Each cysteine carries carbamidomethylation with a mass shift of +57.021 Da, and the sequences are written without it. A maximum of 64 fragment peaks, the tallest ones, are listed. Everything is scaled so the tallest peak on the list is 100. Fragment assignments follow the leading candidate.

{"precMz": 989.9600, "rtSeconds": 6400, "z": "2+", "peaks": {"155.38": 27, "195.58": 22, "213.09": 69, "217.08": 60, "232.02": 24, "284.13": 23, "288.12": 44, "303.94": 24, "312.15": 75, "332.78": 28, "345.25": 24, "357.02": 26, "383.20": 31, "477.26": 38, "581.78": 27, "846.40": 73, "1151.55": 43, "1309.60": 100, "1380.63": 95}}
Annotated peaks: y5 at 477.26 | y11 at 1151.55 | y13 +GT at 1309.60 | y14 +A at 1380.63 | y17++ +PDV at 846.40 | b2 +SE at 217.08 | b3 +A at 288.12 | int. PD at 213.09 | int. PDV at 312.15
Candidates, best first:
- SEAPDVAGTEELSSESGSVK - good, 90%
Modified residues: none | Explained intensity: 70% | Bonds covered: 6 of 19 | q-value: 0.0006 | Protein: Uncharacterized protein (LOC112290514, A0A2K1JMS4) | Residues: 136-155

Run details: The sample derives from Physcomitrium patens. Peptides were produced with trypsin as the protease. Instrument: Q Exactive; fragmentation: HCD.